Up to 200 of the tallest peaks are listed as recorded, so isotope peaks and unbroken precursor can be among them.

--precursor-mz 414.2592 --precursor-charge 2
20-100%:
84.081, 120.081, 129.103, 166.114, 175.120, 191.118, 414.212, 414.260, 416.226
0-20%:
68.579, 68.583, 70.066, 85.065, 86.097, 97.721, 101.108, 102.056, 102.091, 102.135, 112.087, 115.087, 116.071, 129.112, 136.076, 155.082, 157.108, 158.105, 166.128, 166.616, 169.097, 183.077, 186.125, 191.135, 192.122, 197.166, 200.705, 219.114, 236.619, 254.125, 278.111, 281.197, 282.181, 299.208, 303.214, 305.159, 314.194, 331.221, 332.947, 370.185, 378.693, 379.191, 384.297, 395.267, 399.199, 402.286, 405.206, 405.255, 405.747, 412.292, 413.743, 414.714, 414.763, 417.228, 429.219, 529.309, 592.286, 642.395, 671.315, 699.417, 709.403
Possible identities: {"KGLLPGSR": "very strong"}
Formula: C36H66N12O10
Calculated monoisotopic mass: 826.5025 Da
Backbone bonds with an ion: 5 of 7
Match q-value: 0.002
From protein: Uncharacterized protein (CHLRE_06g303850v5, A0A2K3DR53)
Position in protein: 172-179
Organism: Chlamydomonas reinhardtii
Precursor neutral mass: 826.504 Da
Residues the ladder does not order: P5-S7
Assigned peaks:
84.081 immonium K-NH3
416.226 y4
175.120 y1
414.260 p 2+
86.097 immonium L/I
70.066 immonium P
112.087 immonium R-NH3
699.417 y7
282.181 b3-NH3
101.108 a1
299.208 b3
529.309 y5
399.199 y4-NH3
412.292 b4
405.747 p-NH3 2+
186.125 b2
169.097 b2-NH3
384.297 a4
417.228 y4 isotope
414.763 p 2+ isotope
642.395 y6
395.267 b4-NH3
405.255 p-H2O 2+
157.108 y1-H2O
281.197 b3-H2O
129.112 immonium R

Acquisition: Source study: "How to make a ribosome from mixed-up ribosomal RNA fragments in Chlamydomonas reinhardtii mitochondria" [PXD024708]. Sample organism: Chlamydomonas reinhardtii. Digest: trypsin. For these measurements the instrument was Q Exactive.